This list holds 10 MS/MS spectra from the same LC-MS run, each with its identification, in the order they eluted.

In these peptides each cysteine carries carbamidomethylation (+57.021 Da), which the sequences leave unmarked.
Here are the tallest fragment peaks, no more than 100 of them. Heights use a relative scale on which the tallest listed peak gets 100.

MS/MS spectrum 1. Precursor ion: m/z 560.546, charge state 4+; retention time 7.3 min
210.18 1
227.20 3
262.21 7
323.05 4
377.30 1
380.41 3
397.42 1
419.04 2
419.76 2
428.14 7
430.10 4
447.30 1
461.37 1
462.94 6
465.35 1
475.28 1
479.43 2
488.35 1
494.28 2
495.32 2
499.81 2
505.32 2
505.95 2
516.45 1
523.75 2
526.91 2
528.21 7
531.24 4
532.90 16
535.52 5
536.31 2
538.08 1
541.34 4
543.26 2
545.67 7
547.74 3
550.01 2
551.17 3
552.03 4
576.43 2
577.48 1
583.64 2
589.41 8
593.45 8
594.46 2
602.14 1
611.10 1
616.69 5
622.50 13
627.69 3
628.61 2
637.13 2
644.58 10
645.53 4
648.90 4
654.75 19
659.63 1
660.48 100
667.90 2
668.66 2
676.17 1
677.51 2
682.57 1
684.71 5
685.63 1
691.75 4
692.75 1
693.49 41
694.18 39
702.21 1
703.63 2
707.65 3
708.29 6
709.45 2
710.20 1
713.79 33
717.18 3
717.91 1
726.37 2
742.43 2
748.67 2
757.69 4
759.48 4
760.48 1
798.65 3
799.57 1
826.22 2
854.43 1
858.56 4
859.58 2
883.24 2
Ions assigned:
y5: 644.58
y6 +D: 759.48
y7 +V: 858.56
y12++: 693.49
y13++ +K: 757.69
y16+++ +VNH: 622.50
y18+++ +CN: 713.79
b2 +TC: 262.21
b5 +NVN: 589.41
b14++: 798.65
b14+++: 532.90
y17+++ or b17+++: 660.48
y5 M+1: 645.53
y6 M+1: 760.48
y7 M+1: 859.58
Putative peptide: TCNVNHKPSNTKVDKRVEL
Conf.: confident

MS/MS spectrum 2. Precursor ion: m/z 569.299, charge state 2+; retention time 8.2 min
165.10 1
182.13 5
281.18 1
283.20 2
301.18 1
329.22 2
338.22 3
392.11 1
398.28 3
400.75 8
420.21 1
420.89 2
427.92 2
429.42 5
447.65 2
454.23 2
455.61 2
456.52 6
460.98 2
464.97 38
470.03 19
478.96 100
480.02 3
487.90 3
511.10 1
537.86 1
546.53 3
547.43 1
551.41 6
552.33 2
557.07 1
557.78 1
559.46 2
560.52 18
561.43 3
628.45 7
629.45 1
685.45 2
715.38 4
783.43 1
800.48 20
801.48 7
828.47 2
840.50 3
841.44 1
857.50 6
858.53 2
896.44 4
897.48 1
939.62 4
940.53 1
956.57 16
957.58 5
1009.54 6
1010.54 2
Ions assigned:
y1 +Y: 182.13
y2 +V: 281.18
y3 +G: 338.22
y8: 896.44
y9 +L: 1009.54
b3 +KLR: 398.28
b5 +TE: 628.45
b6 +G: 685.45
b7 +D: 800.48
b7++: 400.75
b8 +G: 857.50
b9 +V: 956.57
b9++: 478.96
b8-NH3: 840.50
b9-NH3: 939.62
b9-H2O++: 470.03
p-H2O++: 560.52
b5 M+1: 629.45
b7 M+1: 801.48
b8-NH3 M+1: 841.44
b8 M+1: 858.53
y8 M+1: 897.48
b9-NH3 M+1: 940.53
b9 M+1: 957.58
y9 M+1: 1010.54
Putative peptide: KLRTEGDGVY
Conf.: confident

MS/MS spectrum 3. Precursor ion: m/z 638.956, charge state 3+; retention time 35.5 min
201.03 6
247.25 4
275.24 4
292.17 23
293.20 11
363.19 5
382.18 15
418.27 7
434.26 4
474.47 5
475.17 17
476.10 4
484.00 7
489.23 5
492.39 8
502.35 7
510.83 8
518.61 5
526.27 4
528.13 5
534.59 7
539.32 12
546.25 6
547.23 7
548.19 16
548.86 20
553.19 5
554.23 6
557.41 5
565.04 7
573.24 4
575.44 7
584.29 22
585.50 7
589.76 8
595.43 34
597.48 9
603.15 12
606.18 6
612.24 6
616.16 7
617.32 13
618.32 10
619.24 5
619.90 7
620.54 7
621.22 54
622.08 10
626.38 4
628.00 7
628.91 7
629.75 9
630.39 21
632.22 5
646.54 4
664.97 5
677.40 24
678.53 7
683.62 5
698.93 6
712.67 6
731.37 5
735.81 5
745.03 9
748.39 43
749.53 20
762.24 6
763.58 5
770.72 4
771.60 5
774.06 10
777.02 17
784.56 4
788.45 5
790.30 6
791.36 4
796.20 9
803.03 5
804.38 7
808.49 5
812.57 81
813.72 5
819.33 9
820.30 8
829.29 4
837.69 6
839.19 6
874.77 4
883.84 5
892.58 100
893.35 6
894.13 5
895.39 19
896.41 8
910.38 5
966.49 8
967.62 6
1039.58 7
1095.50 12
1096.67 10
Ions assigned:
y2 +CL: 292.17
y3 +A: 363.19
y4 +A: 434.26
y6 +DK: 677.40
y7 +A: 748.39
y8 +A: 819.33
b4: 418.27
b7 +TEC: 808.49
b9++ +CQ: 548.86
b10++ +A: 584.29
b14++: 777.02
b15++ +A: 812.57
b16++ +C: 892.58
b16+++: 595.43
b6-H2O: 630.39
y6 M+1: 678.53
Putative peptide: KAAFTECCQAADKAACL
Conf.: confident

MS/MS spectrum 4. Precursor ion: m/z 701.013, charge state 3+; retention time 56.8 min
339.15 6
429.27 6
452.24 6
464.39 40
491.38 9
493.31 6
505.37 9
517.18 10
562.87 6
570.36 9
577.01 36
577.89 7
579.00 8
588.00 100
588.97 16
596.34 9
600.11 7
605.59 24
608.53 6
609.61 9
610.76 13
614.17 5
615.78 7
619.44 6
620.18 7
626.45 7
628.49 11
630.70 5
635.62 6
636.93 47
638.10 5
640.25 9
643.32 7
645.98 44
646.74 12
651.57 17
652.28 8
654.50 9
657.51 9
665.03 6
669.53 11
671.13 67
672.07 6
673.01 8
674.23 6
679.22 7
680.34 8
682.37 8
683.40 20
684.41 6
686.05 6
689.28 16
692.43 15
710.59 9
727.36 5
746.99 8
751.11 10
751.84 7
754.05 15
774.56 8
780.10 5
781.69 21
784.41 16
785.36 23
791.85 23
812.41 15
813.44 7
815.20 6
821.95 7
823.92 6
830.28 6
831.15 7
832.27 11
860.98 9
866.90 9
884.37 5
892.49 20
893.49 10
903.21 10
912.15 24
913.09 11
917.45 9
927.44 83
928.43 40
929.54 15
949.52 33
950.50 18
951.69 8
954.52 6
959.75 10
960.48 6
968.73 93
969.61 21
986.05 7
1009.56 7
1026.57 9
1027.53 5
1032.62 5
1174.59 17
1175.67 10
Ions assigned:
y5: 682.37
y7 +PL: 892.49
y8 +G: 949.52
y10 +PQ: 1174.59
y10++: 588.00
b7: 812.41
b8 +D: 927.44
b8++: 464.39
b10++ +PQ: 577.01
b11++ +G: 605.59
b13++ +PL: 710.59
b14++ +K: 774.56
b15++ +D: 832.27
b16++ +C: 912.15
b17++ +I: 968.73
b7 M+1: 813.44
y7 M+1: 893.49
b8 M+1: 928.43
y8 M+1: 950.50
y10 M+1: 1175.67
Putative peptide: SSCHKLVDPQGPLKDCIF
Conf.: confident

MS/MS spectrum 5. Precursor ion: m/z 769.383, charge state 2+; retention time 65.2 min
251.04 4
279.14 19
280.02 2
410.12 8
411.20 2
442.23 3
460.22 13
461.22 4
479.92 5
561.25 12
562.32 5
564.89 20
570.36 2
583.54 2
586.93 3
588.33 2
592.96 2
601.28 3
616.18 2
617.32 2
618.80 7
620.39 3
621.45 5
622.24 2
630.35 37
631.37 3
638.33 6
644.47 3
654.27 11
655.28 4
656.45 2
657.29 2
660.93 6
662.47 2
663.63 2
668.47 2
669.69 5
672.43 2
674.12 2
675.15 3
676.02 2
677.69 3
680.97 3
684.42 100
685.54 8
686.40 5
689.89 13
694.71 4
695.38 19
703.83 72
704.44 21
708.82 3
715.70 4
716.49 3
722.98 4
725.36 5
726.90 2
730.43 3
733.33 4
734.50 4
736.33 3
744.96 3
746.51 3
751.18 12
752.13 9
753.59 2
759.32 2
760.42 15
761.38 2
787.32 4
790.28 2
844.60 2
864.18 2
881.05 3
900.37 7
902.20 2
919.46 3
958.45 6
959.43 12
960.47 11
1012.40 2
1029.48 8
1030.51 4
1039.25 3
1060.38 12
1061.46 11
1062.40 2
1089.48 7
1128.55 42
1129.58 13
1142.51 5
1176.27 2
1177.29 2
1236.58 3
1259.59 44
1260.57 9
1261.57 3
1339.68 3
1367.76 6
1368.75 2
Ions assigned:
y2 +FL: 279.14
y3 +M: 410.12
y5 +EV: 638.33
y10: 1142.51
y12++ +PK: 684.42
b6: 570.36
b9 +SNE: 900.37
b10 +E: 1029.48
b11 +V: 1128.55
b11++: 564.89
b12 +M: 1259.59
b12++: 630.35
b13++ +F: 703.83
y5-H2O: 620.39
b10-NH3: 1012.40
p-H2O++: 760.42
y3 M+1: 411.20
b10 M+1: 1030.51
b11 M+1: 1129.58
b12 M+1: 1260.57
Putative peptide: AVPKSSSNEEVMFL
Conf.: confident

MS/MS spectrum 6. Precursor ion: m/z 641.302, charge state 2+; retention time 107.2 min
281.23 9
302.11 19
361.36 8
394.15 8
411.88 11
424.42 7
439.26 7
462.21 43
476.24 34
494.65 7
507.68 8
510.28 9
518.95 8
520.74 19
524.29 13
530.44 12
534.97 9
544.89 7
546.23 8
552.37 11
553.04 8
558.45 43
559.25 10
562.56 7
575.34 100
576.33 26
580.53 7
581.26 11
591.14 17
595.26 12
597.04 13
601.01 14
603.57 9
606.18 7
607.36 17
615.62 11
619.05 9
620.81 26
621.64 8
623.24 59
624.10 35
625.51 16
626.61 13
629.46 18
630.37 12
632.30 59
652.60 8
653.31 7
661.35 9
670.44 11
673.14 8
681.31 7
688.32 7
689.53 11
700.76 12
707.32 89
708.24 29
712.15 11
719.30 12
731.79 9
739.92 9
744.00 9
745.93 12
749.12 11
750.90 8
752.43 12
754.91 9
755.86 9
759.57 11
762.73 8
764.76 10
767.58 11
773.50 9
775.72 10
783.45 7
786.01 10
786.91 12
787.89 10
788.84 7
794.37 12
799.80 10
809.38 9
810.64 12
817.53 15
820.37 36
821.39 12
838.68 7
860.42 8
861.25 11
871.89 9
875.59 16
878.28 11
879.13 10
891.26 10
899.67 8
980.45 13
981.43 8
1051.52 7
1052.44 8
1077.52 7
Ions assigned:
y2 +PW: 302.11
y6: 707.32
y7 +I: 820.37
b5: 575.34
b7 +GS: 719.30
b9 +TC: 980.45
b10 +P: 1077.52
y4-NH3: 546.23
y3 or b4: 462.21
b5 M+1: 576.33
y6 M+1: 708.24
y7 M+1: 821.39
b9 M+1: 981.43
Putative peptide: YNLAIGSTCPW
Conf.: confident

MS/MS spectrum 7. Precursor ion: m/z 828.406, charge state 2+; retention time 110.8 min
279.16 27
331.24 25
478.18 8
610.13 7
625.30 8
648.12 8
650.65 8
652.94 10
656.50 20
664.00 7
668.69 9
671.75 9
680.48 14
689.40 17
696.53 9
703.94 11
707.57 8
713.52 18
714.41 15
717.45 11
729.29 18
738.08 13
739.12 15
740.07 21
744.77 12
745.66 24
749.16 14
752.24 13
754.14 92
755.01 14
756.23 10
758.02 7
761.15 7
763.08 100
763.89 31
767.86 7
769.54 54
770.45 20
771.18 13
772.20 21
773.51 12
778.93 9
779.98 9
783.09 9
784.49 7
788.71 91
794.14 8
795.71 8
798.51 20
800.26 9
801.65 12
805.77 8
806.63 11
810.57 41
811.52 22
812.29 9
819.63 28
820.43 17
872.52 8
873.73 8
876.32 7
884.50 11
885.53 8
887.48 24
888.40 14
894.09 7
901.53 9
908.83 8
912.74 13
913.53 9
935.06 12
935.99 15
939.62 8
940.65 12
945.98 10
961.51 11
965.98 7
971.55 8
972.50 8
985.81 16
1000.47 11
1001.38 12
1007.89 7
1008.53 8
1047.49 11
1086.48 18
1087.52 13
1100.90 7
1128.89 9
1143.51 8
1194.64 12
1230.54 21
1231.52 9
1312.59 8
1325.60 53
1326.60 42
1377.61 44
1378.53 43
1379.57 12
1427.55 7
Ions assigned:
y2 +FL: 279.16
y7: 772.20
y8 +D: 887.48
y9 +L: 1000.47
y12 +PPM: 1325.60
b3 +KTT: 331.24
b7: 769.54
b8 +D: 884.50
b9 +S: 971.55
b10 +D: 1086.48
b11 +G: 1143.51
b12 +S: 1230.54
b13 +F: 1377.61
b14++ +F: 763.08
p-H2O++: 819.63
b7 M+1: 770.45
y8 M+1: 888.40
b10 M+1: 1087.52
b12 M+1: 1231.52
y12 M+1: 1326.60
b13 M+1: 1378.53
Putative peptide: KTTPPMLDSDGSFFL
Conf.: confident

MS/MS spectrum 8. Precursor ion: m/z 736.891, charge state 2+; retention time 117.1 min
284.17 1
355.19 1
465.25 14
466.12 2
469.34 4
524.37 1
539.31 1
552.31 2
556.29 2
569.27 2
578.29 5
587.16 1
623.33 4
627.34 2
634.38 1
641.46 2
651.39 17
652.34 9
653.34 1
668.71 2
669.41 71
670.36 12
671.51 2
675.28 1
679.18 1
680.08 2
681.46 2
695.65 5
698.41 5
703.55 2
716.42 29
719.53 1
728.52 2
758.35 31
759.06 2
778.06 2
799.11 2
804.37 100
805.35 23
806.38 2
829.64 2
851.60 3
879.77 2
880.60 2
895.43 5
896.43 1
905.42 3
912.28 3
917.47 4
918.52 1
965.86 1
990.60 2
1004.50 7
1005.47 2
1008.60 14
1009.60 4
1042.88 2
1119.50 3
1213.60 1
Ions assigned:
y4: 465.25
y5 +L: 578.29
y7 +PE: 804.37
y8 +L: 917.47
y9 +S: 1004.50
b4: 469.34
b5 +S: 556.29
b6 +L: 669.41
b8 +PE: 895.43
b9 +L: 1008.60
b6-H2O: 651.39
y4 M+1: 466.12
b6 M+1: 670.36
y7 M+1: 805.35
b8 M+1: 896.43
y8 M+1: 918.52
y9 M+1: 1005.47
b9 M+1: 1009.60
Putative peptide: LQQVSLPELPGEY
Conf.: fairly confident

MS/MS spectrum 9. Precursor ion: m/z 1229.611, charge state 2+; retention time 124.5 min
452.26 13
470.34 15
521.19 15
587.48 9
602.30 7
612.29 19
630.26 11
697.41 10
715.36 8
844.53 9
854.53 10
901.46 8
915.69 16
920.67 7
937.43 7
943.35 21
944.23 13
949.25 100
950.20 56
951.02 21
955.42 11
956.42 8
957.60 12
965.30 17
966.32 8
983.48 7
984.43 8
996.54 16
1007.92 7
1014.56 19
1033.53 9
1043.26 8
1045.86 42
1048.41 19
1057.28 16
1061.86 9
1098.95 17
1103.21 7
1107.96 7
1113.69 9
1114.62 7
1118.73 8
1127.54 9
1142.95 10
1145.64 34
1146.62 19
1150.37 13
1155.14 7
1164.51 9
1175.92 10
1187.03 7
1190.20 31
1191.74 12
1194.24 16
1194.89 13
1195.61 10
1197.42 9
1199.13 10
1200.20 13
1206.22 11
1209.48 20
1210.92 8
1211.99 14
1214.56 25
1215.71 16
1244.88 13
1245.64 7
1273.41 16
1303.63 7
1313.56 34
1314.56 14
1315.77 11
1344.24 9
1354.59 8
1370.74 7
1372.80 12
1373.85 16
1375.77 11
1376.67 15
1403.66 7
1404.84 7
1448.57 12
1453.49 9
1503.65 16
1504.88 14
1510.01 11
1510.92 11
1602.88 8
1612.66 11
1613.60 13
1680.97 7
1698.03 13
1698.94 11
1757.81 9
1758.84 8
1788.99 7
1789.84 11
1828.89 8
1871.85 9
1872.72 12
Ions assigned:
y5: 587.48
y11: 1145.64
y12 +V: 1244.88
y13 +M: 1375.77
y14 +K: 1503.65
y15 +V: 1602.88
y17 +PE: 1828.89
y19++ +TC: 1045.86
y20++ +D: 1103.21
b5: 470.34
b6 +C: 630.26
b9 +PEV: 955.42
b11 +KM: 1214.56
b12 +V: 1313.56
b13 +G: 1370.74
b15 +LE: 1612.66
b18 +GSD: 1871.85
y9-H2O: 957.60
b5-H2O: 452.26
b6-H2O: 612.29
b9-H2O: 937.43
b11-NH3: 1197.42
a6: 602.30
b9 M+1: 956.42
y11 M+1: 1146.62
b11 M+1: 1215.71
b12 M+1: 1314.56
b15 M+1: 1613.60
b18 M+1: 1872.72
Putative peptide: [Gln->pyro-Glu]-QAADTCPEVKMVGLEGSDKLTIL
Conf.: confident

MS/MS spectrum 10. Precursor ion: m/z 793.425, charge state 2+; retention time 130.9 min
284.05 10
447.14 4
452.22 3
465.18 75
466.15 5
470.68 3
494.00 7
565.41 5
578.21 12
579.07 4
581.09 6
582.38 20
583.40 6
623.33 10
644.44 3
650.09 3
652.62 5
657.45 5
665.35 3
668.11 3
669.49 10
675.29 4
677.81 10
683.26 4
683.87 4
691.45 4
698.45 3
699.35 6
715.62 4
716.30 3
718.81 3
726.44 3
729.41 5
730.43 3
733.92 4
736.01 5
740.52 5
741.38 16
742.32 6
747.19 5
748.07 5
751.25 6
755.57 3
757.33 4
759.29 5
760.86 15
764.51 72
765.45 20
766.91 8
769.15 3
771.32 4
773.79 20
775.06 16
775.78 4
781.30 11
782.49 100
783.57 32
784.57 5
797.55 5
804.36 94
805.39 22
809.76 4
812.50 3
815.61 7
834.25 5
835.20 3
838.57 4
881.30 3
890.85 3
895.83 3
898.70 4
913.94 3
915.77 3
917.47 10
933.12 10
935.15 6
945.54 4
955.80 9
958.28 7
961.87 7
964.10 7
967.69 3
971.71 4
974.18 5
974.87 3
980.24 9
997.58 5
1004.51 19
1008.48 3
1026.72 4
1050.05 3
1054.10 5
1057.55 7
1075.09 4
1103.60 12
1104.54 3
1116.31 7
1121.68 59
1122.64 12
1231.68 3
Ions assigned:
y4: 465.18
y5 +L: 578.21
y7 +PE: 804.36
y8 +L: 917.47
y9 +S: 1004.51
y10 +V: 1103.60
y11 +Q: 1231.68
b5: 582.38
b6 +S: 669.49
b7 +L: 782.49
b10 +PEL: 1121.68
b5-NH3: 565.41
b7-H2O: 764.51
y4 M+1: 466.15
y5 M+1: 579.07
b5 M+1: 583.40
b7 M+1: 783.57
y7 M+1: 805.39
y10 M+1: 1104.54
b10 M+1: 1122.64
Putative peptide: LLQQVSLPELPGEY
Conf.: confident

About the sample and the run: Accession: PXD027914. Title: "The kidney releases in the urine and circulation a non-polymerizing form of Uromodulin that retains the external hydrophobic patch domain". Sampled organism(s): Homo sapiens. Sample conditions: method: Orbitrap Fusion Lumos, chymotrypsin digest, CID. Digestion: chymotrypsin. Precursors were fragmented using CID. Fragment m/z values are accurate only to about 0.5.